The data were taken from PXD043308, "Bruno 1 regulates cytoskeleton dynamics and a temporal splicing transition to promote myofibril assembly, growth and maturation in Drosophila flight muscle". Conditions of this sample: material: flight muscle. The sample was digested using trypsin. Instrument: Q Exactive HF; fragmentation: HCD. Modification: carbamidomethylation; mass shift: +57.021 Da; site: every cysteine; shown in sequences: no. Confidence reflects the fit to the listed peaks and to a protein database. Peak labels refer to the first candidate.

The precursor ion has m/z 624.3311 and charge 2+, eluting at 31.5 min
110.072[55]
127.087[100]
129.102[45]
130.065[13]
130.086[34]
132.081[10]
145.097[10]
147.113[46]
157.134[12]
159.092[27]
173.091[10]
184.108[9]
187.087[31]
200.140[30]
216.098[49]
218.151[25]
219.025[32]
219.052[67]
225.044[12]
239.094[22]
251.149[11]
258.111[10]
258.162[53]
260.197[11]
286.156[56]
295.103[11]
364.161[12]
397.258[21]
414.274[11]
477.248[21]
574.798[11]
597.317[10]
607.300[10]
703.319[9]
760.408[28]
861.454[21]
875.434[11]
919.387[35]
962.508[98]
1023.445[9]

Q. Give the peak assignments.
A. 147.113: y1 +K, 260.197: y2 +L, 397.258: y3 +H, 760.408: y6 +HPE, 861.454: y7 +T, 962.508: y8 +T, 574.798: y9++ +W, 286.156: b2 +VW, 129.102: y1-H2O, 130.086: y1-NH3, 607.300: b5-H2O, 258.162: a2, 251.149: internal HL, 364.161: internal HPE, 477.248: internal PEHL, 110.072: H immonium, 159.092: W immonium

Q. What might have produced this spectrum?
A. VWTTHPEHLK, probability 99%